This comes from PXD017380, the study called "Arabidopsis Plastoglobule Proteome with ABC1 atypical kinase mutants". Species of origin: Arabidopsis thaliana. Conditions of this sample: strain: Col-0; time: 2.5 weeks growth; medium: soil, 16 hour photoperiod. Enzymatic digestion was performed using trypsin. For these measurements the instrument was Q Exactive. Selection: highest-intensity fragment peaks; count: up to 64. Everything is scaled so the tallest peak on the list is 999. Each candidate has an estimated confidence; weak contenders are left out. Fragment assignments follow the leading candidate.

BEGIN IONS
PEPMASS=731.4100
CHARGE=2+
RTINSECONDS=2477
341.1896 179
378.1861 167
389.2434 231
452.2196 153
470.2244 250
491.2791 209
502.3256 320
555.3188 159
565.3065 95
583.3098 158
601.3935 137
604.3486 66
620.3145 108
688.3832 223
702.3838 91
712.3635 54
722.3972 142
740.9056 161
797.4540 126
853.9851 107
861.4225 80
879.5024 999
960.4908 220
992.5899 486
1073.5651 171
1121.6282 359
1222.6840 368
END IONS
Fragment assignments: 389.2434 y3 | 502.3256 y4 | 601.3935 y5 | 879.5024 y7 | 992.5899 y8 | 1121.6282 y9 | 1222.6840 y10 | 470.2244 b4 | 583.3098 b5 | 861.4225 b7 | 960.4908 b8 | 1073.5651 b9 | 452.2196 b4-H2O | 565.3065 b5-H2O | 712.3635 b6-H2O | 555.3188 a5 | 722.3972 precursor-H2O²⁺ | 378.1861 int FMV
Likeliest peptide: (pyro)-QKTELFMVLIEK
Probability correct: 0.99
Molecular formula: C68H112N14O19S; Precursor error: +7.2 ppm; Backbone bonds with an ion: 7 of 11; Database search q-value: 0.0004; Order not shown by the fragments: Q1-K2, F6-M7, I10-K12